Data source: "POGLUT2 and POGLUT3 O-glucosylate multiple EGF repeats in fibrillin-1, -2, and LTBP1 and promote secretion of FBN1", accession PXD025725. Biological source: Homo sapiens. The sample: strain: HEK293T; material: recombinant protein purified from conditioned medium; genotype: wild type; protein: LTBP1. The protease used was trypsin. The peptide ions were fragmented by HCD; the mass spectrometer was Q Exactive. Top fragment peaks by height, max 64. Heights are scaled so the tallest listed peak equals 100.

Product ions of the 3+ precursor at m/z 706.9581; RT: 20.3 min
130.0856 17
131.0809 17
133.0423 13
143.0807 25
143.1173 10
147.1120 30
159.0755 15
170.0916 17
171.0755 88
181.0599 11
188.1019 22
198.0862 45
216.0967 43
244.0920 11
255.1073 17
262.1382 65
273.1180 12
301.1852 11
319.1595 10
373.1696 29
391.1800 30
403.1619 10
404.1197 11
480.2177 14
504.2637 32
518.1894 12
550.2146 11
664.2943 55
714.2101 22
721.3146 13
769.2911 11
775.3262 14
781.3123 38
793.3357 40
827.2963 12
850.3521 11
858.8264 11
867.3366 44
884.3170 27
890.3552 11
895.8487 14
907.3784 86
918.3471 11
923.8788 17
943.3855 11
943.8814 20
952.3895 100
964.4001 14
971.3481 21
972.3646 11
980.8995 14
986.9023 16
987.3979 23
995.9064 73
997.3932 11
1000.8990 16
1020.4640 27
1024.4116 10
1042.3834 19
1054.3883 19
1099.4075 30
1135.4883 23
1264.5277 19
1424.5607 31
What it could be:
1. [Carbamidomethyl]-ASGLGDHC[Carbamidomethyl]EDINEC[Carbamidomethyl]LEDK | 60%
Measured neutral mass: 2117.852 Da
Peaks accounted for:
- y16++, 952.3895
- y7, 907.3784
- y17++, 995.9064
- y2, 262.1382
- y5, 664.2943
- b2-H2O, 198.0862
- y14++, 867.3366
- b2, 216.0967
- y6, 793.3357
- y12++, 781.3123
- y4, 504.2637
- y11, 1424.5607
- b10, 1099.4075
- y3, 391.1800
- y1, 147.1120
- y3-H2O, 373.1696
- y8, 1020.4640
- y17-NH3++, 987.3979
- y9, 1135.4883
- a2, 188.1019
- y16-NH3++, 943.8814
- y10, 1264.5277
- y1-NH3, 130.0856
- y15++, 923.8788
- b3-H2O, 255.1073
- y6-H2O, 775.3262
- immonium C(cam), 133.0423
- C[Carbamidomethyl]EDI internal, 518.1894
- b3, 273.1180
- y7-NH3, 890.3552
- NE internal, 244.0920
- NEC[Carbamidomethyl] internal, 404.1197
- y16-H2O++, 943.3855
- y14-NH3++, 858.8264
- EC[Carbamidomethyl]L internal, 403.1619